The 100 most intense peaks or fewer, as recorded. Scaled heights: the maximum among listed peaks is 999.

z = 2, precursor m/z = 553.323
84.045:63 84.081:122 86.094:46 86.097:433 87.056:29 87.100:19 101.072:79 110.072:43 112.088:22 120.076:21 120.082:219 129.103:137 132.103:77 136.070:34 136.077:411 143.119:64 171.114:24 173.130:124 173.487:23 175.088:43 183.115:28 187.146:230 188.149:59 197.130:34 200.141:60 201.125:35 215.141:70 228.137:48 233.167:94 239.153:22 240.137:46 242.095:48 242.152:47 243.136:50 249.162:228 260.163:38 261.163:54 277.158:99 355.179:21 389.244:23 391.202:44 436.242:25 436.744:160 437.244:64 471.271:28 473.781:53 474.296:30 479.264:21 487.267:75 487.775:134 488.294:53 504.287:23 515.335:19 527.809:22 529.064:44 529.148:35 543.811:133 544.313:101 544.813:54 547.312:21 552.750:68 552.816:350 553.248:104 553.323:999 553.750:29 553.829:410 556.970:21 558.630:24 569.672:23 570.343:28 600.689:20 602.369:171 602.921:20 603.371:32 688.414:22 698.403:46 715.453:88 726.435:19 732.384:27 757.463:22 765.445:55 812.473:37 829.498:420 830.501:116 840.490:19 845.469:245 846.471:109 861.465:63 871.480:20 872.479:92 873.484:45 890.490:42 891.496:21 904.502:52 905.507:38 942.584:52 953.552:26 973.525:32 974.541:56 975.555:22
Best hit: YLNISRNLL
Conf.: high
Runners-up: -
Formula: C50H84N14O14
Calculated mass: 1104.6291 Da
Matched intensity: 46%
Cleavages seen: 7 of 8
Protein match: Leucine-rich repeat and calponin homology domain-containing protein 2 (LRCH2, Q5VUJ6)
Position in protein: 161-169
Organism: Homo sapiens
Measured neutral mass: 1104.631 Da
Residues the ladder does not order: R6-N7
Ion assignments:
Imm-L/I	86.097
Imm-N	87.056
Imm-L/I isotope	87.100
Imm-R-NH3	112.088
y1	132.103
Imm-Y	136.077
a2	249.162
b2	277.158
b3	391.202
internal NISR	471.271
b8-NH3^2	479.264
b8^2	487.775
b4	504.287
y4	515.335
prec^2	553.323
prec^2 isotope	553.829
y5	602.369
y5 isotope	603.371
y6	715.453
y7-NH3	812.473
y7	829.498
y7 isotope	830.501
b7	861.465
y8	942.584

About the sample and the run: Origin (species): Homo sapiens. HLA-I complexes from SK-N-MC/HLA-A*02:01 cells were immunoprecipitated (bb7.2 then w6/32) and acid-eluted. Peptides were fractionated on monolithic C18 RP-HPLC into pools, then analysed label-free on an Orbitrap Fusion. Recorded for this sample: run type: fraction series; strain: SK-N-MC expressing HLA-A*02:01; material: cells; health: Ewing sarcoma; treatment: interferon gamma; dose: 100 IU/mL; time: 24 h; extract: HLA class I peptides (bb7.2 immunoprecipitation); fraction: 6. Enzyme: none (no digestion step). Spectra were acquired by HCD fragmentation; the instrument was Orbitrap Fusion.